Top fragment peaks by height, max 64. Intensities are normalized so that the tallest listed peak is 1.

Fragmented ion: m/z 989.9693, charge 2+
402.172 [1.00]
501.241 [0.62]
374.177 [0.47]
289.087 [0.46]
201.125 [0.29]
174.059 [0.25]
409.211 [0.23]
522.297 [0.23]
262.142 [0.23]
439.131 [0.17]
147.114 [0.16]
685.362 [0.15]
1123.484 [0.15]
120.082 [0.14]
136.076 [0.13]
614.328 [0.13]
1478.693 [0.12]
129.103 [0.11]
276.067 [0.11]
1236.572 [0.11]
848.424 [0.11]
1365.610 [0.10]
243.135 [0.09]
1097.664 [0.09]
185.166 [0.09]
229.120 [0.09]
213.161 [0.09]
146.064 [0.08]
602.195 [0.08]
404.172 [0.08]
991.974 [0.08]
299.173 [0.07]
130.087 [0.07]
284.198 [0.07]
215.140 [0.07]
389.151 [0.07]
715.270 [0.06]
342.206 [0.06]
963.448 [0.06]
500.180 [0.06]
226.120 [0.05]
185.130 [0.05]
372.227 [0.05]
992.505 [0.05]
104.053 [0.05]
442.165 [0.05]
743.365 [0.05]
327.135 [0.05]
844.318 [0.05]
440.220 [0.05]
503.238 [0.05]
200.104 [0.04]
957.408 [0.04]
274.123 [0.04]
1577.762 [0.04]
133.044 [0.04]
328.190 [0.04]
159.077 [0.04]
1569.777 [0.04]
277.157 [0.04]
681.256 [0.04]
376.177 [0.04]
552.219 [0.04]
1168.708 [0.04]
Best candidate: (+42.01)-MDIVLEIC(+57.02)DYYLFDK (0.99)
PTMs: acetylation on the N-terminus and carbamidomethylation on C8
Mass error: +6.9 ppm
Share of listed intensity explained: 86%
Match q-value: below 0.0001
Organism: Candida albicans
Residues whose order the peaks leave open: none
Explained peaks: M immonium (104.05) | F immonium (120.08) | y1-H2O (129.10) | y1-NH3 (130.09) | C(cam) immonium (133.04) | Y immonium (136.08) | a1 (146.06) | y1 (147.11) | b1 (174.06) | int. IV-CO (185.17) | int. DI-CO (201.13) | int. IV (213.16) | int. LE-CO (215.14) | int. DI (229.12) | int. LE (243.14) | y2 (262.14) | int. IC(+57.02) (274.12) | int. C(+57.02)D (276.07) | int. YL (277.16) | b2 (289.09) | int. YY (327.14) | int. DIV (328.19) | int. VLE (342.21) | a3 (374.18) | int. IC(+57.02)D (389.15) | b3 (402.17) | y3 (409.21) | int. C(+57.02)DY (439.13) | int. YYL (440.22) | int. DYY (442.17) | b4 (501.24) | y4 (522.30) | int. IC(+57.02)DY (552.22) | int. C(+57.02)DYY (602.20) | b5 (614.33) | y5 (685.36) | b6 (743.37) | y6 (848.42) | y7 (963.45) | y8 (1123.48) | y9 (1236.57) | y10 (1365.61) | y11 (1478.69) | y12 (1577.76)

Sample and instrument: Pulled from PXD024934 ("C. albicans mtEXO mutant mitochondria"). Sample: Candida albicans. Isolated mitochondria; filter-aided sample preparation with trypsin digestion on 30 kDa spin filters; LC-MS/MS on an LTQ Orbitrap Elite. Sample conditions: material: isolated mitochondria; extract: FASP trypsin digest. Proteins were cut into peptides with trypsin. Peptides were fragmented with HCD and the spectra were recorded on LTQ Orbitrap Elite.